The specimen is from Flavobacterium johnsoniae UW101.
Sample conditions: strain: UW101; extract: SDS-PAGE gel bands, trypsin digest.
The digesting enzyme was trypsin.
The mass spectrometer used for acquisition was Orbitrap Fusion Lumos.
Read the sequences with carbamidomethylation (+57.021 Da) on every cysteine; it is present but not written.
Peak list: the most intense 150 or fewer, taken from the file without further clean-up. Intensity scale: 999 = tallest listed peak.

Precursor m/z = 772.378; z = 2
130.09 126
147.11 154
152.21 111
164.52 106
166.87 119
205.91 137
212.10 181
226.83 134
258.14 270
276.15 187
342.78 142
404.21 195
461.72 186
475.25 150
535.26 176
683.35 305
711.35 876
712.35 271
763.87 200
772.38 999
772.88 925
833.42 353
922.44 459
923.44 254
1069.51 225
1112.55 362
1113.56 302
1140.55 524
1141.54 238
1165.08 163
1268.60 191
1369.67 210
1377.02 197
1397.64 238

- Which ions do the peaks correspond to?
  147.11  y1
276.15  y2
404.21  y3
475.25  y4
833.42  y7
711.35  b5
922.44  b7
461.72  b7^2+
1069.51  b8
535.26  b8^2+
1140.55  b9
1268.60  b10
1397.64  b11
130.09  y1-NH3
258.14  y2-H2O
683.35  a5
1112.55  a9
763.87  parent-NH3^2+
772.38  parent^2+
212.10  int PN
712.35  b5 isotope
772.88  parent^2+ isotope
923.44  b7 isotope
1113.56  a9 isotope
1141.54  b9 isotope

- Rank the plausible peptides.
  RDLYYPNFAQEK, very high, 99%